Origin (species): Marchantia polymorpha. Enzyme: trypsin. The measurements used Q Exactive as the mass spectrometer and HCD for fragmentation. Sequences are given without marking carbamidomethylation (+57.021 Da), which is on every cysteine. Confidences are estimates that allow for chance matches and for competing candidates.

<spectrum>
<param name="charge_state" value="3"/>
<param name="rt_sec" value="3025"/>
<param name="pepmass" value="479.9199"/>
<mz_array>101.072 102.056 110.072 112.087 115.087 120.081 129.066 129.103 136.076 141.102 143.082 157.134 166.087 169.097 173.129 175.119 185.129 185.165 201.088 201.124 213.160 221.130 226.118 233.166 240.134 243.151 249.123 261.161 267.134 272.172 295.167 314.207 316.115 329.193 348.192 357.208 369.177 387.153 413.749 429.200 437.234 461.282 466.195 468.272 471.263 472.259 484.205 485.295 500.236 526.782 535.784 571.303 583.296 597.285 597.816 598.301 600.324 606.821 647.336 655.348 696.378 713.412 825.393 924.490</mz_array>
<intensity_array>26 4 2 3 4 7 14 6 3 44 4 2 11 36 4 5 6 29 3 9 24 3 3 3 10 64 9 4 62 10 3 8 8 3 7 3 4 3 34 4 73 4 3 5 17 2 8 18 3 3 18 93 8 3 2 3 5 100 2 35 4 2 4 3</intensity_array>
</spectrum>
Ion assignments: y11^2+ 606.821, y10^2+ 571.303, y12^3+ 437.234, y4^2+ 243.151, int(AP-28) 141.102, int(AP) 169.097, y12^2+ 655.348, y7^2+ 413.749, a2 101.072, y4 485.295, y9^2+ 535.784, y8^2+ 471.263, b2 129.066, int(APA) 240.134, y2 272.172, int(AED) 316.115, y5-17 583.296, int(PAAED) 484.205, y5 600.324, y4-17 468.272, y1 175.119, int(AA-28) 115.087, int(AA) 143.082, y6-17 696.378, E immonium 102.056, int(PAAE) 369.177, int(AEDL) 429.200, y9-18^2+ 526.782, b3 226.118, y6^2+ 357.208, R-17 immonium 112.087, int(AE) 201.088, int(AAED) 387.153, int(PAAEDL) 597.285, y8-17 924.490, y11-18^2+ 597.816, y6 713.412
Peptide: GAPAAEDLIDGRPR
Probability: 99%
Elemental formula: C60H100N20O21
Calculated mass: 1436.7372 Da
Precursor error: +0.5 ppm
Share of listed intensity explained: 75%
Order not fixed by the main ion series: G1-A2, G11-R12